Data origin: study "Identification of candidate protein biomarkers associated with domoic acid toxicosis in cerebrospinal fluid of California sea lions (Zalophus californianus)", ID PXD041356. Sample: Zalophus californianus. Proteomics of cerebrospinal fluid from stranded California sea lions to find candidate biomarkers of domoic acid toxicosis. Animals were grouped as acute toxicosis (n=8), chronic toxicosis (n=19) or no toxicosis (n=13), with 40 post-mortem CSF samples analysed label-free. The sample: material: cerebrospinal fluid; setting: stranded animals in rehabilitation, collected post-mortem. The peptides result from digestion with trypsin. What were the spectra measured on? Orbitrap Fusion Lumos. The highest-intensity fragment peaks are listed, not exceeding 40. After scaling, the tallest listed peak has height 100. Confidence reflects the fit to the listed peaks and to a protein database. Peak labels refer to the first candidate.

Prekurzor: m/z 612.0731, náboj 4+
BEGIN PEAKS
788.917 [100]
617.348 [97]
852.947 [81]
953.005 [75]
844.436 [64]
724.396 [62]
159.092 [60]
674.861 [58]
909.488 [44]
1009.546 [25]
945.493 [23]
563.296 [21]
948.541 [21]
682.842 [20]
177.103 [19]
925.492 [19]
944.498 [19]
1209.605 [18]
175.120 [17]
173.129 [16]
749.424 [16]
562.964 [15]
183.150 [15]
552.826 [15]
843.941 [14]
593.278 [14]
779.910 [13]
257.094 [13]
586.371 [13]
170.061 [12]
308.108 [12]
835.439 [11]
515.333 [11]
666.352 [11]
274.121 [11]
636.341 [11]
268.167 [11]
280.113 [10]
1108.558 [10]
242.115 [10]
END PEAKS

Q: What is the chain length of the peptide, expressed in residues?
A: The peptide has 21 residues.

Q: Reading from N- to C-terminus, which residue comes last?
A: The residue is arginine (R).

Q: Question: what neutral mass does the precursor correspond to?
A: The calculation (m/z − 1.00728) × 4 returns 2444.263 Da.

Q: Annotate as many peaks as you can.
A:
175.120: y1
515.333: y4
586.371: y5
948.541: y8
552.826: y9 2+
617.348: y10 2+
674.861: y11 2+
724.396: y12 2+
788.917: y13 2+
852.947: y14 2+
909.488: y15 2+
953.005: y16 2+
1009.546: y17 2+
274.121: b2
666.352: y11-NH3 2+
779.910: y13-H2O 2+
843.941: y14-H2O 2+
844.436: y14-NH3 2+
944.498: y16-NH3 2+
242.115: int(SGP)
268.167: int(GPL)
159.092: immonium W

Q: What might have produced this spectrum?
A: WSGPLSLQEVDERPQHALQVR (confidence 0.99)

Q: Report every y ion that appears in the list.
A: y1, y4, y5, y8, y9, y10, y11, y12, y13, y14, y15, y16 and y17.

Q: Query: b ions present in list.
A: b2.

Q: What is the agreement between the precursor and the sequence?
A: Using the theoretical m/z of 612.0713, one obtains an error of +3.0 ppm.